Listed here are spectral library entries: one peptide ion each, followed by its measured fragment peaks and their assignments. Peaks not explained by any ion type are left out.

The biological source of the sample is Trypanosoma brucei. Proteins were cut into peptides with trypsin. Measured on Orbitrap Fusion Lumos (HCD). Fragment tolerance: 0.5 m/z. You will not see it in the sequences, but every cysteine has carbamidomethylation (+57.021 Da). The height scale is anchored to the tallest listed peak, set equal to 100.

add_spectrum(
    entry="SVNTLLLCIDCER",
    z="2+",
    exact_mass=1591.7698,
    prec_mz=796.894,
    peakList=[(159.1,42,"a2+"),(175.1,24,"y1+"),(187.1,26,"b2+"),(283.2,8,"b3-H2O+"),(284.2,10,"b3-NH3+"),(301.2,16,"b3+"),(384.2,26,"b4-H2O+"),(402.2,24,"b4+"),(464.2,24,"y3+"),(487.3,9,"a5+"),(497.3,24,"b5-H2O+"),(515.3,10,"b5+"),(579.3,16,"y4+"),(610.4,10,"b6-H2O+"),(628.4,10,"b6+"),(692.4,13,"y5+"),(835.4,8,"y6-NH3+"),(852.4,63,"y6+"),(853.4,18,"y6+ iso1"),(965.5,87,"y7+"),(966.5,26,"y7+ iso1"),(1078.6,100,"y8+"),(1079.5,39,"y8+ iso1"),(1191.7,30,"y9+"),(1192.7,15,"y9+ iso1"),(1292.7,16,"y10+"),(1293.7,7,"y10+ iso1"),(1406.8,12,"y11+"),(1407.8,10,"y11+ iso1")]
)
Posterior probability: 99%

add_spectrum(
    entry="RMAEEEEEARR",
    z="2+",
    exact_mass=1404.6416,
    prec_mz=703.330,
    peakList=[(129.1,12,"a1+"),(157.1,4,"y1-H2O+"),(175.1,50,"y1+"),(341.2,5,"b3-H2O+"),(402.3,5,"y3+"),(471.4,3,"b4-NH3+"),(488.3,5,"b4+"),(616.4,14,"b10++ or y10-H2O++"),(625.5,56,"y10++"),(643.4,6,"y5-NH3+"),(660.3,4,"y5+"),(694.7,100,"parent-H2O++"),(746.5,4,"b6+"),(875.4,6,"b7+"),(1004.5,5,"b8+"),(1005.5,4,"b8+ iso1"),(1075.5,3,"b9+"),(1214.5,3,"b10-NH3+"),(1231.6,23,"b10+"),(1249.6,3,"y10+")]
)
Posterior probability: 99%

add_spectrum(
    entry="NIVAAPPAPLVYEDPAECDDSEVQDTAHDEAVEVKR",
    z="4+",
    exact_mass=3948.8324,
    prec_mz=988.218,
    peakList=[(175.1,9,"y1+"),(200.2,37,"a2+"),(211.1,6,"b2-NH3+"),(228.2,26,"b2+"),(266.2,11,"y4++"),(299.2,4,"a3+"),(310.2,5,"b3-NH3+"),(327.3,16,"b3+"),(398.3,14,"b4+"),(399.3,4,"b4+ iso1"),(402.3,4,"y3+"),(441.3,4,"a5+"),(469.3,10,"b5+"),(531.4,4,"y4+"),(646.4,5,"b7-NH3+"),(701.4,6,"y6+"),(734.6,5,"b8+"),(799.2,9,"y14++"),(830.6,7,"y7+"),(834.3,18,"y22+++"),(945.5,9,"y8+"),(946.6,4,"y8+ iso1"),(1082.6,7,"y9+"),(1083.7,4,"y9+ iso1"),(1102.3,12,"y19++"),(1153.7,5,"y10+"),(1161.7,100,"y31+++"),(1166.8,9,"y20++"),(1202.2,6,"y21++"),(1250.9,45,"y22++"),(1254.8,7,"y11+"),(1255.7,4,"y11+ iso1"),(1308.4,11,"y23++"),(1369.8,6,"y12+"),(1454.5,10,"y25++"),(1497.8,6,"y13+"),(1609.1,10,"y28++")]
)
Posterior probability: 99%

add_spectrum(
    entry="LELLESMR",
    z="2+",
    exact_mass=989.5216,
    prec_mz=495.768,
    peakList=[(158.1,8,"y1-NH3+"),(175.1,22,"y1+"),(215.2,73,"a2+"),(243.2,73,"b2+"),(289.2,7,"y2-NH3+"),(306.2,7,"y2+"),(318.2,7,"y5++"),(356.2,12,"b3+"),(376.2,10,"y3-NH3+"),(393.3,27,"y3+"),(394.3,9,"y3+ iso1"),(504.3,6,"y4-H2O+"),(522.3,45,"y4+"),(523.3,11,"y4+ iso1"),(635.4,58,"y5+"),(636.4,17,"y5+ iso1"),(748.4,100,"y6+"),(749.4,36,"y6+ iso1"),(859.5,7,"y7-H2O+"),(877.6,30,"y7+"),(878.5,13,"y7+ iso1")]
)
Posterior probability: 99%

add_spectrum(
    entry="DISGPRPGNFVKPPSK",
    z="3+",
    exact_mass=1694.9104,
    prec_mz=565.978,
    peakList=[(147.2,16,"y1+"),(201.2,100,"a2+"),(229.2,14,"b2+"),(288.2,8,"a3+"),(306.2,38,"y8+++"),(331.3,9,"y3+"),(362.2,15,"b7++"),(428.4,58,"y4+"),(429.3,18,"y4+ iso1"),(461.2,8,"y13+++"),(521.3,9,"b10++"),(556.5,14,"y5+"),(557.5,7,"y5+ iso1"),(560.3,15,"parent-H2O+++"),(691.1,22,"y13++"),(734.4,40,"y14++")]
)
Posterior probability: 99%

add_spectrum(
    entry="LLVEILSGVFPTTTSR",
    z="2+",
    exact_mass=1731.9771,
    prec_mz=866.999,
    peakList=[(175.1,6,"y1+"),(199.2,19,"a2+"),(227.2,44,"b2+"),(326.3,19,"b3+"),(427.3,14,"a4+"),(455.3,48,"b4+"),(456.2,11,"b4+ iso1"),(540.4,12,"a5+"),(565.3,7,"y5+"),(568.4,19,"b5+"),(569.4,6,"b5+ iso1"),(645.3,9,"y6-NH3+"),(662.4,41,"y6+"),(768.5,4,"b7+"),(809.4,50,"y7+"),(908.5,16,"y8+"),(909.4,5,"y8+ iso1"),(965.6,65,"y9+"),(966.6,25,"y9+ iso1"),(1034.6,7,"y10-H2O+"),(1052.6,100,"y10+"),(1053.6,40,"y10+ iso1"),(1147.7,5,"y11-H2O+"),(1165.7,68,"y11+"),(1166.7,34,"y11+ iso1"),(1278.8,25,"y12+"),(1279.8,12,"y12+ iso1"),(1407.8,25,"y13+"),(1408.8,14,"y13+ iso1"),(1506.9,9,"y14+"),(1507.8,7,"y14+ iso1")]
)
Posterior probability: 99%